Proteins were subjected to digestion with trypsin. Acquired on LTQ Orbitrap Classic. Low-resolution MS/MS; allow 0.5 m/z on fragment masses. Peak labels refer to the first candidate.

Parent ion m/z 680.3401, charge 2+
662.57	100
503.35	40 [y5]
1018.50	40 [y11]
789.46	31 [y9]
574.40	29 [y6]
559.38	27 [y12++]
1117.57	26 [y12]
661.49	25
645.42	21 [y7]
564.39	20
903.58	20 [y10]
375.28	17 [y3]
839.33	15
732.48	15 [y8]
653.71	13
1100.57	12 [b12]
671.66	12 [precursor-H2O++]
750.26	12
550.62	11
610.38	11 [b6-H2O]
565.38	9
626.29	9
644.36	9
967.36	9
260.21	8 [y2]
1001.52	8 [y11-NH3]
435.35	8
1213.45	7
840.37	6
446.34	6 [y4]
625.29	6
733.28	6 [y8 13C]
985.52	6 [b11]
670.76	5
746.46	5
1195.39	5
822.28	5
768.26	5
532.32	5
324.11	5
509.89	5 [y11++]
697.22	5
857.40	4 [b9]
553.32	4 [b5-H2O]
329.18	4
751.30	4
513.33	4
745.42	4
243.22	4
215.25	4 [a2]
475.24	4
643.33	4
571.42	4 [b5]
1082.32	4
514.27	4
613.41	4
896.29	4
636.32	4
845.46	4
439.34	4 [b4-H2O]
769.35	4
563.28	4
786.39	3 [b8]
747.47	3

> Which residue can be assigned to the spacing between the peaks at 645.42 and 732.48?
The match is serine (S): gap 87.06, residue mass 87.03.

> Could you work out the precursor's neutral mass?
Neutral mass: 1358.666 Da; formula: (m/z − 1.00728) × 2.

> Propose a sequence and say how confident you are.
EIVDNGSAAGADIK, near certain, 99%